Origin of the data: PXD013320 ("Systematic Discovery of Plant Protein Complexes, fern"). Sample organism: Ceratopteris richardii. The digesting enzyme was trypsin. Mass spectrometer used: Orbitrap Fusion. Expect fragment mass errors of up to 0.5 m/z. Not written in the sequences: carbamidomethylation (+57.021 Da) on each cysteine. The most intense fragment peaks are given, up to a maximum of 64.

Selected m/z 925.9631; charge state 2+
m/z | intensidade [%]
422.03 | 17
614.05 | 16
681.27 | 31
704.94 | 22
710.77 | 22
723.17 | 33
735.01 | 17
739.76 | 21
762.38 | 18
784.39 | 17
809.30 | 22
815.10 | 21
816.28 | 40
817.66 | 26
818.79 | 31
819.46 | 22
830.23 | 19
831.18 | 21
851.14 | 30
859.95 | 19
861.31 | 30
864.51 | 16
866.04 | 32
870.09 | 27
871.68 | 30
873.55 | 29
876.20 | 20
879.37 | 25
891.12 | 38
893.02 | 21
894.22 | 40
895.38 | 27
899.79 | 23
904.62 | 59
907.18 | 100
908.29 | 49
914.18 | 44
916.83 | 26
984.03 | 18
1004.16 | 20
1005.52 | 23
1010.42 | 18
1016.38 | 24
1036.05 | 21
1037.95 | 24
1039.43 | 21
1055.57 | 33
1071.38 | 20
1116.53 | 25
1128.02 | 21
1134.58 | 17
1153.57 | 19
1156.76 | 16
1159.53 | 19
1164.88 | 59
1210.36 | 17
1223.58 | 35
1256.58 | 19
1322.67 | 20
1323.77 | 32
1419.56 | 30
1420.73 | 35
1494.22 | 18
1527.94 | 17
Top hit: AVNFPVDYEEVLEQAK
Match confidence: highly likely, 90%
Molecular formula: C84H127N19O28
Monoisotopic mass: 1849.9098 Da
Explained intensity: 9%
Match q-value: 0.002
Source protein: DUF1995 domain-containing protein (KP509_21G047400, A0A8T2SA16)
Taxon: Ceratopteris richardii
Observed mass: 1849.912 Da
Stretches of unproven order: A1-F4, D7-E9, E10-K16
Peaks accounted for: 816.28 (y7), 916.83 (precursor-H2O^2+), 1223.58 (y10), 1322.67 (y11), 1419.56 (y12)